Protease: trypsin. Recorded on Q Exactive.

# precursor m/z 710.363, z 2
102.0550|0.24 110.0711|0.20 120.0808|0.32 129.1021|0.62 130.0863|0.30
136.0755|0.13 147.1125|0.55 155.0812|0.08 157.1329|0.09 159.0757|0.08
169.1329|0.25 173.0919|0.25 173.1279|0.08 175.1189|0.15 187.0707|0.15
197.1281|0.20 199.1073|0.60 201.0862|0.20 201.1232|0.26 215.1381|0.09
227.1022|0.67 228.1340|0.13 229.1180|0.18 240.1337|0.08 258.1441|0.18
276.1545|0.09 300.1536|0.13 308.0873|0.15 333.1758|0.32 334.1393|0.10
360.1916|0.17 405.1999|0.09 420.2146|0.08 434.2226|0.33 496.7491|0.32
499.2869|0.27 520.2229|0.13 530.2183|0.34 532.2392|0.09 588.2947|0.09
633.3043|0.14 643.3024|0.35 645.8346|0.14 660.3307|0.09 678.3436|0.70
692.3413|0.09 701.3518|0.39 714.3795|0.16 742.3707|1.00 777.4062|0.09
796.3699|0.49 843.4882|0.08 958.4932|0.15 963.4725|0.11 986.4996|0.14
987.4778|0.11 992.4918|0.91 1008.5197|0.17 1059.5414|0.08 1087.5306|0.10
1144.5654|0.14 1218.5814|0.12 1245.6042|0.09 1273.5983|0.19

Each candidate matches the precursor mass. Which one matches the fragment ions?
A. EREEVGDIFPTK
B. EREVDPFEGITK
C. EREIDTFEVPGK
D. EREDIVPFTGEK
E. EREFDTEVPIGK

Answer: D

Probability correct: 0.99
Identified fragments: 742.3707 b6+ | 678.3436 y6+ | 129.1021 y1-H2O+ | 147.1125 y1+ | 701.3518 precursor-H2O++ | 643.3024 b5+ | 530.2183 b4+ | 434.2226 y4+ | 333.1758 y3+ | 120.0808 immonium F | 130.0863 y1-NH3+ | 201.1232 int DI-CO | 169.1329 int VP-CO | 102.0550 a1+ | 197.1281 int VP | 1273.5983 b11+ | 229.1180 int DI | 258.1441 y2-H2O+ | 714.3795 a6+ | 958.4932 a8+ | 187.0707 int GE | 986.4996 b8+ | 1144.5654 b10+ | 645.8346 y11++ | 1087.5306 b9+ | 1245.6042 a11+ | 276.1545 y2+ | 777.4062 y7+ | 532.2392 int PFTGE | 660.3307 y6-H2O+ | 1059.5414 a9+ | 420.2146 b7++ | 159.0757 int TG
Further peaks fit a co-eluting peptide: AEPEPVYIDEEK, 2+, precursor 709.84. Ions: 201.0862 b2+ | 405.1999 y3+ | 520.2229 y4+ | 633.3043 y5+ | 796.3699 y6+ | 992.4918 y8+ | 1218.5814 y10+